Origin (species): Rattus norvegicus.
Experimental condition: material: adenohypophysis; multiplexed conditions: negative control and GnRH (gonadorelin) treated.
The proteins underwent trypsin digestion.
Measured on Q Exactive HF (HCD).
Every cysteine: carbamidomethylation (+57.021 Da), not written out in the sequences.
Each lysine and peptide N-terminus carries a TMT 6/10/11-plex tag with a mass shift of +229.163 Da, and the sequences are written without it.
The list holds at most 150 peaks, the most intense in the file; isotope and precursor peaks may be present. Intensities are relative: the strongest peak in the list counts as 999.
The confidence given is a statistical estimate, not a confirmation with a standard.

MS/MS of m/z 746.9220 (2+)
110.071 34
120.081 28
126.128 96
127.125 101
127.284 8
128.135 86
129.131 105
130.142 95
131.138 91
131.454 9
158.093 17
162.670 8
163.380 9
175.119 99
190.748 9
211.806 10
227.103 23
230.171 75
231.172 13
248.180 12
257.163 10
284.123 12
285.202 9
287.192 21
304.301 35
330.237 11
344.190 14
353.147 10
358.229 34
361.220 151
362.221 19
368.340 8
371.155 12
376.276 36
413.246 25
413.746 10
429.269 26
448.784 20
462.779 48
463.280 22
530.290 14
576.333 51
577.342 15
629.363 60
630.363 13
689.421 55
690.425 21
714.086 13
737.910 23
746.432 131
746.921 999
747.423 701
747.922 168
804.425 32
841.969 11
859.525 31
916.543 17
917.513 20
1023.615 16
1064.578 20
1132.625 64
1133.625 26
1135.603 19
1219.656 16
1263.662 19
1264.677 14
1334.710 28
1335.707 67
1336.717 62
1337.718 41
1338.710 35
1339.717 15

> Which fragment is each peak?
175.12 [y(1)]; 361.22 [y(3)]; 804.43 [y(8)]; 917.51 [y(9)]; 1064.58 [y(10)]; 1135.60 [y(11)]; 287.19 [b(1)]; 358.23 [b(2)]; 429.27 [b(3)]; 576.33 [b(4)]; 689.42 [b(5)]; 859.53 [b(7)]; 916.54 [b(8)]; 1132.63 [b(10)]; 1219.66 [b(11)]; 158.09 [y(1)-NH3]; 257.16 [y(2)-NH3]; 344.19 [y(3)-NH3]; 330.24 [a(2)]; 737.91 [prec-H2O++]; 746.92 [prec++]; 120.08 [F immonium]; 230.17 [tag ion]; 126.13 [tag reporter]; 127.13 [tag reporter]; 128.14 [tag reporter]; 129.13 [tag reporter]; 130.14 [tag reporter]; 131.14 [tag reporter]; 231.17 [tag ion 13C]; 362.22 [y(3) 13C]; 690.43 [b(5) 13C]; 747.42 [prec++ 13C]; 747.92 [prec++ 13C2]; 1133.63 [b(10) 13C]

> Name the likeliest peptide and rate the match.
GAAFLGLGTDSVR
How sure: 99%
Next best: none